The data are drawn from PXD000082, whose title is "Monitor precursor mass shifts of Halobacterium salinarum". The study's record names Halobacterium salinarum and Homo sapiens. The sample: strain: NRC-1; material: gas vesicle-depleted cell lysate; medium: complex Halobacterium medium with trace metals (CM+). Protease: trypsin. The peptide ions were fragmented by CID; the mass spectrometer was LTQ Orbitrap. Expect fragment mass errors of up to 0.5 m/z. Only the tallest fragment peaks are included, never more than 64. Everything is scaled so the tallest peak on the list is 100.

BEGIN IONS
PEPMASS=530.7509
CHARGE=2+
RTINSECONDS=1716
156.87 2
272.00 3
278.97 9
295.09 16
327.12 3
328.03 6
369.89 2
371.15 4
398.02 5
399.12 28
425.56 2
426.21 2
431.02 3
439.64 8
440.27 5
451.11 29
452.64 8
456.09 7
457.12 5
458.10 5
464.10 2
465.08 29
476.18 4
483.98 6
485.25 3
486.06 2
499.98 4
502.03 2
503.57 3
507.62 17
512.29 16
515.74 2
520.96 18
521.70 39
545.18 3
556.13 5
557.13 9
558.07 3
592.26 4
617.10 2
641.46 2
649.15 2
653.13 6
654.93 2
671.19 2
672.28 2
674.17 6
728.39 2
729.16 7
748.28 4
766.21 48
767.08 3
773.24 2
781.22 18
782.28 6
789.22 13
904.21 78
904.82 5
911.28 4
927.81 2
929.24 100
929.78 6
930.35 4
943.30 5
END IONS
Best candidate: GVDDEHIYL
ID confidence: confident
Calculated mass: 1059.4873 Da
Bonds covered: 7 of 8
From protein: succinate dehydrogenase (sdhA, Q9HQ66)
Protein positions: 297-305
Termini: one end was not made by the enzyme
Peak labels:
b2: 156.87
b3: 272.00
y2: 295.09
y7++: 452.64
b8++: 465.08
precursor-H2O++: 521.70
y4: 545.18
b6: 653.13
y5: 674.17
b7-H2O: 748.28
b7: 766.21
b7 isotope: 767.08
y6: 789.22
y7: 904.21
b8-H2O: 911.28
b8: 929.24